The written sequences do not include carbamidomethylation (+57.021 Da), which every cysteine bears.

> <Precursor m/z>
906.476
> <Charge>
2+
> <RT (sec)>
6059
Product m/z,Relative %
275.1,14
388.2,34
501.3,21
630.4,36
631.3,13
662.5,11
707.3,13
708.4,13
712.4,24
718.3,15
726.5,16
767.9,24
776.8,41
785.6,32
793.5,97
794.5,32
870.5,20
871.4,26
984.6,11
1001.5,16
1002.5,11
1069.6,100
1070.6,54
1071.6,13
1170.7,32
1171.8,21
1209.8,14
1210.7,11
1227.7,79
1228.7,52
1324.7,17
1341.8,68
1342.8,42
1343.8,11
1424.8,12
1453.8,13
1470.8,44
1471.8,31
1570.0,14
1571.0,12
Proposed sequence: EIVENGTYLYEILAGK (prob. 99%)
PTMs: none; Chemical formula: C83H130N18O27; Matched intensity: 81%; Taxon: Mesomycoplasma hyopneumoniae; Residues whose order the peaks leave open: E1-I2, Y8-L9, A14-K16
What each peak is:
y3	275.1
y4	388.2
y5	501.3
y6	630.4
y7	793.5
y9	1069.6
y10	1170.7
y11	1227.7
y12	1341.8
y13	1470.8
y14	1570.0
y14++	785.6
b12	1424.8
y11-H2O	1209.8
y12-NH3	1324.7
y12-H2O++	662.5
y13-NH3	1453.8
b7-NH3	726.5
b9-H2O	1001.5
y6 13C	631.3
y7 13C	794.5
y9 13C	1070.6
y10 13C	1171.8
y11-H2O 13C	1210.7
y11 13C	1228.7
y12 13C	1342.8
y13 13C	1471.8
y14 13C	1571.0

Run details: Species listed for the study: Mesomycoplasma hyopneumoniae 232 and Mycoplasma feriruminatoris. Washed cell pellets lysed in urea or SDS (FASP) buffer, reduced, alkylated, digested with Lys-C then trypsin, C18 desalted; nanoLC C18 120 min gradient on LTQ-Orbitrap Velos Pro, positive DDA top-20 CID. Protease: trypsin. Run on LTQ Orbitrap Velos, fragmented with CID. Expect fragment mass errors of up to 0.5 m/z.